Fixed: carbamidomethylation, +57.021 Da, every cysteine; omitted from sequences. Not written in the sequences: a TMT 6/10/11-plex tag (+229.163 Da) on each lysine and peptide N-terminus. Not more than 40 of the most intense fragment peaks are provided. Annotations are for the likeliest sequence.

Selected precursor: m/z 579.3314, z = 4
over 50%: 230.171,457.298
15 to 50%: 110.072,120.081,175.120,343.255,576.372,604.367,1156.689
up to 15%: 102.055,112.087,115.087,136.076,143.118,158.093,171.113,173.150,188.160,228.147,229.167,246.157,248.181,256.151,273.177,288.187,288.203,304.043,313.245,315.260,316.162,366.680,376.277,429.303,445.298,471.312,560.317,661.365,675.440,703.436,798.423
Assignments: 175.120 = y(1) +R; 246.157 = y(2) +A; 560.317 = y(6); 661.365 = y(7) +T; 798.423 = y(8) +H; 343.255 = b(1) +I; 457.298 = b(2) +N; 604.367 = b(3) +F; 703.436 = b(4) +V; 158.093 = y(1)-NH3; 228.147 = y(2)-H2O; 316.162 = y(3)-NH3; 315.260 = a(1); 429.303 = a(2); 576.372 = a(3); 675.440 = a(4); 143.118 = int. AV-CO; 171.113 = int. AV; 110.072 = imm. H; 112.087 = imm. R-NH3; 120.081 = imm. F; 230.171 = tag ion
Sequences that fit:
#1 INFVIDNNKHTGAVSAR (almost certain)
Molecular formula: C96[13C]8H170N28[15N]2O29
Matched intensity: 79%
Cleavages seen: 9 of 16
Organism: Homo sapiens
Observed mass: 2313.296 Da
Residues the ladder does not order: I5-K9, G12-S15

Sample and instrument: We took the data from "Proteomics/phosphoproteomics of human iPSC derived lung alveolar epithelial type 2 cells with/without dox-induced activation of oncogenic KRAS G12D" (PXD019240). Organism of origin: Homo sapiens. Recorded for this sample: strain: iPSC line with NKX2-1 GFP and SFTPC tdTomato reporters; material: iPSC-derived alveolar epithelial type 2 cells; genotype: doxycycline-inducible KRAS G12D in AAVS1; extract: whole proteome; tmt mix: doxycycline vs vehicle. The digestion used trypsin. For these measurements the instrument was Q Exactive HF-X. Note that fragments of known charge are reported as if singly charged.